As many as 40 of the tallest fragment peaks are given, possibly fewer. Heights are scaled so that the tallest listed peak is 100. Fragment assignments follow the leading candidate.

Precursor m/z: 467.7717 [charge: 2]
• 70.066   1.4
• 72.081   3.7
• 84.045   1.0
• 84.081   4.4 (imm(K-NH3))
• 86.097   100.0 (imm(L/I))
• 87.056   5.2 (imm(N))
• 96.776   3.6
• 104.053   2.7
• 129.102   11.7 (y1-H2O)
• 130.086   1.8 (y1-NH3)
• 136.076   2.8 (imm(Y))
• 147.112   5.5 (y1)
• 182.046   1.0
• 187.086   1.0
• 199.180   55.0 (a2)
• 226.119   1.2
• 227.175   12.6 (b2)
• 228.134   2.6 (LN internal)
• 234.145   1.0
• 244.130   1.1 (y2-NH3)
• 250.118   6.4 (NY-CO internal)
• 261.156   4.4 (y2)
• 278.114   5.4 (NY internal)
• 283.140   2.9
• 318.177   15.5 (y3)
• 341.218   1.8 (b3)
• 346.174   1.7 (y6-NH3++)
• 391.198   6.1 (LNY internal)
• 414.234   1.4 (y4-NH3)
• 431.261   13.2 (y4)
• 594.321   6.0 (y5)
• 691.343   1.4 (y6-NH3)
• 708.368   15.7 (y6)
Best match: LLNYIGNK (99%)
Calculated monoisotopic mass: 933.5284 Da; Matched intensity: 93%; Bond coverage: 6 of 7; Source protein: Amidase enhancer (lytB, Q02113); Species: Bacillus subtilis; Measured neutral mass: 933.529 Da; Residues whose order the peaks leave open: none

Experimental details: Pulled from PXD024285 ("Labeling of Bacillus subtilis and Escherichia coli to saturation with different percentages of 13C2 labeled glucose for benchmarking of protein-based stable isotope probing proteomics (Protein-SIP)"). Species in the dataset: Escherichia coli and Bacillus subtilis subsp. subtilis 6051-HGW. The sample: strain: ATCC 6051; material: cells; medium: Bacillus minimal medium with glucose; treatment: glucose-2-13C labeling; dose: 0% 13C2 glucose (natural abundance). Protein cleavage by trypsin. Instrument used: Q Exactive Plus. Fragmentation used: HCD.